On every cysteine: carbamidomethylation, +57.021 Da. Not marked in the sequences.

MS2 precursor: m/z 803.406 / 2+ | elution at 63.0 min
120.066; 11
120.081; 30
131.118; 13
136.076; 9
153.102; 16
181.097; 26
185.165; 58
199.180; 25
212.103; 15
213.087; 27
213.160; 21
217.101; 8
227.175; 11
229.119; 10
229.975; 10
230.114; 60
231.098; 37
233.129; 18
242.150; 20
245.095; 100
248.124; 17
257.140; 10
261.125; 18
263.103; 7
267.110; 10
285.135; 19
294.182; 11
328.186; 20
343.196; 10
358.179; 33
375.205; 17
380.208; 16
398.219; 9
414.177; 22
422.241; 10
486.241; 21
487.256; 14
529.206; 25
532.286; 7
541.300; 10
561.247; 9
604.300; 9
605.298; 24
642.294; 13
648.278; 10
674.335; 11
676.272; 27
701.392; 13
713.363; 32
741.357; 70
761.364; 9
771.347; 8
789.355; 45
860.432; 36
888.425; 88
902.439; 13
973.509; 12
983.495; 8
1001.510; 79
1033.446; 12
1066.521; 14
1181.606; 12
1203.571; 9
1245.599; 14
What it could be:
  VLDFEHFLPM[Oxidation]LQT | high, 99%
Mods: oxidation on M10
Formula: C75H112N16O21S
Monoisotopic mass: 1604.7909 Da
Cleavages seen: 9 of 12
Precursor neutral mass: 1604.797 Da
Order not fixed by the main ion series: V1-L2, F4-E5, P9-M10
Matched peaks: y1 (120.066), imm(F) (120.081), a2 (185.165), b2 (213.160), y2-H2O (230.114), y2-NH3 (231.098), y2 (248.124), b3 (328.186), y3-H2O (343.196), internal LPM[Oxidation] (358.179), internal HFL (398.219), internal FEH (414.177), internal PM[Oxidation]LQ (486.241), internal DFEH (529.206), y5-CH4SO (541.300), internal FEHF (561.247), b5 (604.300), y5 (605.298), a6 (713.363), b6 (741.357), a7 (860.432), b7 (888.425), a8 (973.509), b8-H2O (983.495), b8 (1001.510), b10-CH4SO (1181.606), b10 (1245.599)

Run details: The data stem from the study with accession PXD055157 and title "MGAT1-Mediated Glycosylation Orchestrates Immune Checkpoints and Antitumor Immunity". Sample from Homo sapiens. Sample conditions: strain: MDA-MB-468; material: cell lysate; extract: anti-Flag immunopurification, on-bead digest. Proteins were digested with trypsin. Fragmentation: HCD; instrument: Q Exactive Plus.